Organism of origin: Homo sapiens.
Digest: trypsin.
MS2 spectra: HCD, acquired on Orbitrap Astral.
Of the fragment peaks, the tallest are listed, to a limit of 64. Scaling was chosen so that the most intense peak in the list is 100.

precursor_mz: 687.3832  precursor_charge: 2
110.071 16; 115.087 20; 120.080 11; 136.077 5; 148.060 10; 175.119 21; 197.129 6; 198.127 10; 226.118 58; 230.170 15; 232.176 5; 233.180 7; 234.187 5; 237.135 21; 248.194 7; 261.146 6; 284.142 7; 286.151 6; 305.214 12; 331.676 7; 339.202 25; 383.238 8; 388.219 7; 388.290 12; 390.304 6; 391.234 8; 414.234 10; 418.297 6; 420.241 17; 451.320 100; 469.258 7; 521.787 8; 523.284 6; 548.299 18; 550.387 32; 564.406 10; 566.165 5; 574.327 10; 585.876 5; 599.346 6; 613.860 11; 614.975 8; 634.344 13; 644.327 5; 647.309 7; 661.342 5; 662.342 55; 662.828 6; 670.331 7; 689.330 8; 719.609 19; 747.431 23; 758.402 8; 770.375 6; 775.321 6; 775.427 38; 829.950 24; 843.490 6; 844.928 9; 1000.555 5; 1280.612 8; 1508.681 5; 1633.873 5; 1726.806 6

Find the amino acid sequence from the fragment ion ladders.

Precursor record: m/z 687.3832 | charge 2+ | neutral mass 1372.752 Da.

Reading from the C-terminal end, the y series starts at water plus a proton (19.018):
y1 148.060: +129.042 = E
y2 261.146: +113.086 = L/I
y? 599.346: +338.200 = a gap, not read here
From the last y ion up to MH+: 774.41 = a gap, not read here

Stepping through the b ions from the N-terminus, beginning from a proton (1.007):
b1 420.241: +419.234 = D with the terminal +304.21
b2 548.299: +128.058 = Q
b3 662.342: +114.043 = N
b4 775.427: +113.085 = L/I

Sequence with mass gaps: (+304.21)-DQNL[338.200]LE. I and L are not distinguished.

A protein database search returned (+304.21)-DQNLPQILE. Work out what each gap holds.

PQI accounts for the 338.200 gap (calc. 338.195).
The peptide's calculated mass is 1372.752 Da.

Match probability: 0.99
Fragment matches:
148.06	y1
261.15	y2
599.35	y5
420.24	b1
548.30	b2
662.34	b3
775.43	b4
644.33	b3-H2O
758.40	b4-NH3
634.34	a3
747.43	a4
339.20	LPQ internal
305.21	intact tag